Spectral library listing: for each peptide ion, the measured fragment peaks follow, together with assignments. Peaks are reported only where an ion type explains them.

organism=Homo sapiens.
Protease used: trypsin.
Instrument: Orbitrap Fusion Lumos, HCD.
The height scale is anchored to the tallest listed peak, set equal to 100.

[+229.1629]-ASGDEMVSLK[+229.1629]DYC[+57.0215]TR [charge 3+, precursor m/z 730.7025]
136.0756 / 16% [Y immonium],
158.0931 / 7% [y1-NH3],
175.1182 / 32% [y1],
230.1693 / 100% [cleaved tag],
273.2115 / 9% [a1],
276.1668 / 8% [y2],
301.2072 / 20% [b1],
360.2423 / 8% [a2],
560.2869 / 38% [b4],
599.2601 / 94% [y4],
636.3292 / 11% [y8²⁺],
689.3301 / 47% [b5],
714.2885 / 16% [y5],
724.6994 / 17% [precursor-H2O³⁺],
738.9186 / 11% [b10²⁺],
751.3881 / 13% [y10²⁺],
796.4212 / 99% [b11²⁺],
815.9135 / 30% [y11²⁺],
820.3733 / 37% [b6],
877.9569 / 13% [b12²⁺],
919.4382 / 18% [b7],
945.4486 / 20% [y14²⁺],
957.9755 / 12% [b13²⁺],
1071.5370 / 10% [y6],
1271.6527 / 21% [y8]
Estimated confidence: 99%

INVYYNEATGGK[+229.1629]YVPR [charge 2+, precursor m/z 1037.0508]
136.0753 / 17% [Y immonium],
175.1183 / 8% [y1],
186.1236 / 7% [int NV-CO],
200.1395 / 5% [a2],
211.1075 / 9% [b2-NH3],
214.1185 / 6% [int NV],
228.1340 / 100% [b2],
230.1699 / 13% [cleaved tag],
255.1442 / 7% [y2-NH3],
272.1712 / 24% [y2],
327.2025 / 45% [b3],
371.2407 / 11% [y3],
377.1828 / 14% [int NVY],
462.2685 / 5% [a4],
490.2666 / 7% [b4],
589.3473 / 10% [y9²⁺],
792.4227 / 19% [y12²⁺],
873.9565 / 33% [y13²⁺],
923.4898 / 29% [y14²⁺],
980.5066 / 25% [y15²⁺],
1005.5918 / 19% [y7],
1028.0475 / 6% [precursor-H2O²⁺],
1028.5360 / 18% [precursor-NH3²⁺],
1106.6511 / 25% [y8],
1177.6846 / 37% [y9],
1306.7399 / 22% [y10],
1420.7725 / 42% [y11],
1566.8043 / 7% [y12-NH3],
1583.8275 / 30% [y12],
1746.8926 / 12% [y13]
Estimated confidence: 99%

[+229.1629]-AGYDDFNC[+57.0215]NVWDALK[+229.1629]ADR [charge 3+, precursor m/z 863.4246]
120.0802 / 44% [F immonium],
136.0751 / 32% [Y immonium],
159.0911 / 13% [W immonium],
175.1183 / 66% [y1],
230.1695 / 100% [cleaved tag],
273.2111 / 15% [a1],
275.0809 / 8% [int NC[+57.0215]],
301.2067 / 19% [b1],
358.2269 / 16% [b2],
361.1829 / 10% [y3],
451.7848 / 66% [y6²⁺],
521.2914 / 12% [b3],
602.3417 / 16% [y8²⁺],
636.3193 / 42% [b4],
700.3765 / 8% [y10-NH3²⁺],
751.3441 / 98% [b5],
898.4122 / 28% [b6],
902.5600 / 31% [y6],
919.4644 / 17% [y13²⁺],
976.9771 / 12% [y14²⁺],
1012.4539 / 29% [b7],
1017.5876 / 23% [y7],
1203.6580 / 27% [y8],
1286.5203 / 15% [b9],
1287.5316 / 15% [b9 isotope],
1385.5970 / 13% [b10]
Estimated confidence: 99%